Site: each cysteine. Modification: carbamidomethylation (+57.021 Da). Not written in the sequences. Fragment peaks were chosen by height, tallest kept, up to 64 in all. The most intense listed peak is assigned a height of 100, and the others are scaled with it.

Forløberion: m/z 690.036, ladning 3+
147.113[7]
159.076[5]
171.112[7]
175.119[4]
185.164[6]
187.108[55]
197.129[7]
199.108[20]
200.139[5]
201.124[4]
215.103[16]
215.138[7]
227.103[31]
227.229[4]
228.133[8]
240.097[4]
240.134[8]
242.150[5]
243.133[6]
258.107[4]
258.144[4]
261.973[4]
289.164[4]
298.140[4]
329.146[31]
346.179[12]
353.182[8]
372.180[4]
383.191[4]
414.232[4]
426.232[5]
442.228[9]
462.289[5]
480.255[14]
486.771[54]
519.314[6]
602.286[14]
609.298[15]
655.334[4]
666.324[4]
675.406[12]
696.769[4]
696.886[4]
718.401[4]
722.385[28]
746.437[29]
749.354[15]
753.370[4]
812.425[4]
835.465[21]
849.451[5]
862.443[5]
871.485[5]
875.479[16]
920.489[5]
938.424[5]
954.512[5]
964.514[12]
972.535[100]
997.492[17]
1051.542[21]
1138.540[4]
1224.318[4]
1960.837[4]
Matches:
1) DVNIEQLQGVPEAGVGTLTK (0.99)
Modified residues: none | Chemical formula: C89H150N24O32 | Monoisotopic mass: 2067.0848 Da | Bond coverage: 12 of 19 | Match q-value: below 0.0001 | Protein: long-chain-fatty-acid--CoA ligase (TRIADDRAFT_36885, B3RIX4) | Stretches of unproven order: D1-V2, E5-L7, Q8-G9, G14-V15, T17-T19
Fragment ions:
- 147.113: y1
- 159.076: internal GT
- 187.108: a2
- 197.129: internal VP
- 199.108: internal PE-28
- 200.139: internal NI-28
- 215.103: b2
- 215.138: internal TL
- 227.103: internal PE
- 228.133: internal NI
- 240.097: internal EQ-18
- 240.134: internal VGT-18
- 242.150: internal QL
- 243.133: internal IE
- 258.107: internal EQ
- 258.144: internal VGT
- 298.140: internal PEA
- 329.146: b3
- 383.191: internal GVPE
- 414.232: a4
- 442.228: b4
- 462.289: y4
- 486.771: y10^2
- 519.314: y5
- 675.406: y7
- 746.437: y8
- 812.425: b7
- 875.479: y9
- 954.512: y10-18
- 972.535: y10
- 997.492: b9

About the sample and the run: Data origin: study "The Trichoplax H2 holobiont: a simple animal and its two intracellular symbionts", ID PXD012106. The biological source of the sample is Trichoplax sp. H2. Conditions of this sample: material: whole animals. The peptides come from proteins digested with trypsin. Fragmentation by HCD; spectra measured on Q Exactive.